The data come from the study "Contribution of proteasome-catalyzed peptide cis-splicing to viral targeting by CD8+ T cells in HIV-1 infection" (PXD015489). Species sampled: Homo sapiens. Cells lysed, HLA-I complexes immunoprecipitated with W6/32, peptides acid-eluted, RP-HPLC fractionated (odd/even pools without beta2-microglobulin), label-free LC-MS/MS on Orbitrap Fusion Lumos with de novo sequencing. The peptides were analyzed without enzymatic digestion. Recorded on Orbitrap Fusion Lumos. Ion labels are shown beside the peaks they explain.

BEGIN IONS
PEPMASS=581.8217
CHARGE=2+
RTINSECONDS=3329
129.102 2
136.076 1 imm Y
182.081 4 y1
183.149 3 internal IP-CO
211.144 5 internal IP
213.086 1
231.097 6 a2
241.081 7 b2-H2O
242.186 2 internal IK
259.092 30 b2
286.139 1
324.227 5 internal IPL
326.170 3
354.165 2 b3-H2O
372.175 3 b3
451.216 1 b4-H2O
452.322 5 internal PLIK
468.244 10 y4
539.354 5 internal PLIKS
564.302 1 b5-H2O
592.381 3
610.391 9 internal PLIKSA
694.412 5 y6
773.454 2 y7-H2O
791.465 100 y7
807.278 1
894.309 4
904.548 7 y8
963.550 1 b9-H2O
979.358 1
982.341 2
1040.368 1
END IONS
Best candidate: EEIPLIKSAY 99%
Modifications: none | Chemical formula: C54H87N11O17 | Monoisotopic mass: 1161.6281 Da | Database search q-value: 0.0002 | Protein: Eukaryotic translation initiation factor 3 subunit A (EIF3A, Q14152) | Location: 705-714 | Species: Homo sapiens